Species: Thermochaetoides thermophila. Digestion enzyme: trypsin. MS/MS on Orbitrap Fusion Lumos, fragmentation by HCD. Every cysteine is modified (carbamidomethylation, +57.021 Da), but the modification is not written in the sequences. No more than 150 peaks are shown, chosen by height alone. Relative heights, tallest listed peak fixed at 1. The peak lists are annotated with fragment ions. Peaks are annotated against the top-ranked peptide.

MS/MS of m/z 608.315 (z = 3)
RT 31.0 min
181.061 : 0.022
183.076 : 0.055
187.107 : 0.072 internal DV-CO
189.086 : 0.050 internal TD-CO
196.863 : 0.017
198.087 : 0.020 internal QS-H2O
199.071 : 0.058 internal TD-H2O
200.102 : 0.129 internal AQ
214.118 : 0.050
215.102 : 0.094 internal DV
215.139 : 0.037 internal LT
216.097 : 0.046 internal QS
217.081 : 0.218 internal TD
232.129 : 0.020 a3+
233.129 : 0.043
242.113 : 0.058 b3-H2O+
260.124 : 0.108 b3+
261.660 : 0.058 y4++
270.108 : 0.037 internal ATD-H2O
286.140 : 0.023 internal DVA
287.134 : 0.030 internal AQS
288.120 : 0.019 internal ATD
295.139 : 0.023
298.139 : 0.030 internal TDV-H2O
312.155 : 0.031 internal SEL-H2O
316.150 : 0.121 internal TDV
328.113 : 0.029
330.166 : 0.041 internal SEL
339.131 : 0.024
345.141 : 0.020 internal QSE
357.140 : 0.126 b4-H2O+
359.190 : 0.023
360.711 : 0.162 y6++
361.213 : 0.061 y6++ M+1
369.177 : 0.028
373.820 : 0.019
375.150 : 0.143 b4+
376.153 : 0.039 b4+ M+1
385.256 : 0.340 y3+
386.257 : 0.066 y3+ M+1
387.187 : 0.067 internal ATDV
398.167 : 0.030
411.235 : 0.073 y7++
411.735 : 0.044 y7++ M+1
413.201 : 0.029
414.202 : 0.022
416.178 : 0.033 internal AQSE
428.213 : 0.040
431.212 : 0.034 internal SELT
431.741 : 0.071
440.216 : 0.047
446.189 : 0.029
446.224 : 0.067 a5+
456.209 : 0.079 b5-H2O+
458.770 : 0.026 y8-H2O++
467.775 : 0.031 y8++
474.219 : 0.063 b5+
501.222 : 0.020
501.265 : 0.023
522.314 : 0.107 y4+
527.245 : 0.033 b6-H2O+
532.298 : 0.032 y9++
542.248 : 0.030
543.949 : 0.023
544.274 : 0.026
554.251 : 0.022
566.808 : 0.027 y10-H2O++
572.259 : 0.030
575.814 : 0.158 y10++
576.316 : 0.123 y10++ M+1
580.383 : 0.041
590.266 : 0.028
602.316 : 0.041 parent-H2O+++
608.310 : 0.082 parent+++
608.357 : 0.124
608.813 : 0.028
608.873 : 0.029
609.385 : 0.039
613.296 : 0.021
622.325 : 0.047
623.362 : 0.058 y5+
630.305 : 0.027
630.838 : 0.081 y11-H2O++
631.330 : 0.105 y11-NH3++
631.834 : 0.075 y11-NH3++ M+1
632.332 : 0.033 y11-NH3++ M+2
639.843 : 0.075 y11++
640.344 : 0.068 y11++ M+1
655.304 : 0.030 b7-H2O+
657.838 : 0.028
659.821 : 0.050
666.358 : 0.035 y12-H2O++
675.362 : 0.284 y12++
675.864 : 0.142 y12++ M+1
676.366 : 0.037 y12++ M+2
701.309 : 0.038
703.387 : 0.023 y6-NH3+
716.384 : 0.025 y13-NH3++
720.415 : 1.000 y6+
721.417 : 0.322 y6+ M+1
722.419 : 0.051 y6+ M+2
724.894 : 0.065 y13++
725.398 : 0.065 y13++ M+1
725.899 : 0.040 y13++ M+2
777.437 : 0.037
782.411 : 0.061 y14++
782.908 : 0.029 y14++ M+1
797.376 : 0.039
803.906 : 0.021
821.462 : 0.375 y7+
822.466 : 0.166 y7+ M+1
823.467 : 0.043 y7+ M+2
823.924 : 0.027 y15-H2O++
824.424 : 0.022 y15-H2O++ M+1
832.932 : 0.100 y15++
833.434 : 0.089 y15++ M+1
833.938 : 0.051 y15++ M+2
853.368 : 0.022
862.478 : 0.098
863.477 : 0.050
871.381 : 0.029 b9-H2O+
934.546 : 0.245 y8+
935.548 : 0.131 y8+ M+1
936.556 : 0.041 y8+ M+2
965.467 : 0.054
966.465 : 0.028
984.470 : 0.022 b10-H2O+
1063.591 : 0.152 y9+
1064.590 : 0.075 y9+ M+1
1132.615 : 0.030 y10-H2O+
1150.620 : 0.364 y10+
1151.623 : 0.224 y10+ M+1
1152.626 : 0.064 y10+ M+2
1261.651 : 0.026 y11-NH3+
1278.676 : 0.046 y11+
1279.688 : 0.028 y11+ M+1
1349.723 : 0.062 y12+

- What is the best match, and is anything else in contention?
  * SATDVAQSELTPTHPIR - confident, 99%

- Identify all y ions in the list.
  y3, y4, y5, y6, y7, y8, y9, y10, y11, y12, y13, y14 and y15.

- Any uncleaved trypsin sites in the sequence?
  Count: 0.